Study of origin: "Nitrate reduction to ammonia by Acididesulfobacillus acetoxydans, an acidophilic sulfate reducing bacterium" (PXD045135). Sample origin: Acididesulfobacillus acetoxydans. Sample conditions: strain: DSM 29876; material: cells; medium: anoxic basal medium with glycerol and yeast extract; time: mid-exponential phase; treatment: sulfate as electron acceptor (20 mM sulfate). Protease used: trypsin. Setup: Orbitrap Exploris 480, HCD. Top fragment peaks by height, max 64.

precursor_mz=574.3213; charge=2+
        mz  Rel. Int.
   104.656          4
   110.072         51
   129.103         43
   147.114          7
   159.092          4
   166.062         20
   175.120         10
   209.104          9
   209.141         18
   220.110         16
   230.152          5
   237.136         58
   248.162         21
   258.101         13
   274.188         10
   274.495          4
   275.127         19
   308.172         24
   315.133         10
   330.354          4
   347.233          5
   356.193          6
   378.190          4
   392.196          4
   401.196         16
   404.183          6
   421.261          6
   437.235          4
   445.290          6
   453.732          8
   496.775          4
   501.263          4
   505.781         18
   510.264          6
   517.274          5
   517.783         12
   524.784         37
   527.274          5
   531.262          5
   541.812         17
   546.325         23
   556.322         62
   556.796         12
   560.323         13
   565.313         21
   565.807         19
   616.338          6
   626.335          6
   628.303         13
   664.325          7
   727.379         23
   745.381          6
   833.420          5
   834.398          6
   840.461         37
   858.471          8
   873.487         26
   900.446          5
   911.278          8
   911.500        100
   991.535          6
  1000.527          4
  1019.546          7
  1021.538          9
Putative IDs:
* VHALVN[-17.0265]GTPTR (0.65)
* other (0.35)
Neutral mass: 1146.628 Da
Annotation: immonium H = 110.072; y1 = 175.120; internal HA = 209.104; a2 = 209.141; b2 = 237.136; b3 = 308.172; y3-NH3 = 356.193; b4 = 421.261; y10(2+) = 524.784; prec-H2O(2+) = 565.313; prec-NH3(2+) = 565.807; y6 = 628.303; y7 = 727.379; y8 = 840.461; y9 = 911.500